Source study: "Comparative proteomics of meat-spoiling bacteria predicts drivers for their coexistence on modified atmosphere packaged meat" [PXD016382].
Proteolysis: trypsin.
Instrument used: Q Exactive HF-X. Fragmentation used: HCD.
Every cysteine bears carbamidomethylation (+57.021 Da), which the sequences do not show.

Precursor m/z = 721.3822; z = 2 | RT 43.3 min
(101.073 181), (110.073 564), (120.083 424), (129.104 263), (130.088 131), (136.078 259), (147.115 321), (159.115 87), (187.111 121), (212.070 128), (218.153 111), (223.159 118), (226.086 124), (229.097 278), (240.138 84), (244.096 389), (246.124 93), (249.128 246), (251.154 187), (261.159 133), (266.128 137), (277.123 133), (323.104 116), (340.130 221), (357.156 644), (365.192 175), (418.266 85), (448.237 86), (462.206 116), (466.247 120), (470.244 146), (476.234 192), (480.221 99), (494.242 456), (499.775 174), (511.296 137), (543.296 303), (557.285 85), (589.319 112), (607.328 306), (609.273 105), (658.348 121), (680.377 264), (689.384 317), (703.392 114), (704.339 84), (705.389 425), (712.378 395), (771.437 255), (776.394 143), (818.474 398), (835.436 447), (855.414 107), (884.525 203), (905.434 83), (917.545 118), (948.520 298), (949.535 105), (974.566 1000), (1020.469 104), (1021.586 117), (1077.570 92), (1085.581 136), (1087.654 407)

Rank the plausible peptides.
ENIHIILEDM[+15.9949]AK
ID confidence: high, 99%

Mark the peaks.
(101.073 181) ?, (110.073 564) immonium H, (120.083 424) ?, (129.104 263) y1-H2O, (130.088 131) y1-NH3, (136.078 259) ?, (147.115 321) y1, (159.115 87) ?, (187.111 121) ?, (212.070 128) ?, (218.153 111) y2, (223.159 118) ?, (226.086 124) b2-H2O, (229.097 278) ?, (240.138 84) ?, (244.096 389) b2, (246.124 93) ?, (249.128 246) ?, (251.154 187) ?, (261.159 133) ?, (266.128 137) ?, (277.123 133) ?, (323.104 116) ?, (340.130 221) ?, (357.156 644) ?, (365.192 175) y3, (418.266 85) ?, (448.237 86) ?, (462.206 116) y4-H2O, (466.247 120) y8-NH3 2+, (470.244 146) ?, (476.234 192) b4-H2O, (480.221 99) y4, (494.242 456) b4, (499.775 174) ?, (511.296 137) y9-CH4SO 2+, (543.296 303) y9 2+, (557.285 85) ?, (589.319 112) b5-H2O, (607.328 306) b5, (609.273 105) ?, (658.348 121) y6-CH4SO, (680.377 264) ?, (689.384 317) p-CH4SO 2+, (703.392 114) b6-NH3, (704.339 84) y6-H2O, (705.389 425) ?, (712.378 395) p-H2O 2+, (771.437 255) y7-CH4SO, (776.394 143) ?, (818.474 398) ?, (835.436 447) y7, (855.414 107) ?, (884.525 203) y8-CH4SO, (905.434 83) ?, (917.545 118) ?, (948.520 298) y8, (949.535 105) ?, (974.566 1000) ?, (1020.469 104) ?, (1021.586 117) y9-CH4SO, (1077.570 92) b9, (1085.581 136) y9, (1087.654 407) ?

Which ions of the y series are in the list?
y1, y2, y3, y4, y7, y8 and y9.

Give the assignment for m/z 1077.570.
m/z 1077.570 corresponds to b9, i.e. the first 9 residues (ENIHIILED), charge 1+.

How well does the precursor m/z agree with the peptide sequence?
The calculated m/z comes out at 721.3714, for an error of +15.0 ppm.

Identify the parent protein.
Tautomerase (ywhB, A0A1D2KNE5, Brochothrix thermosphacta), residues 37 to 48.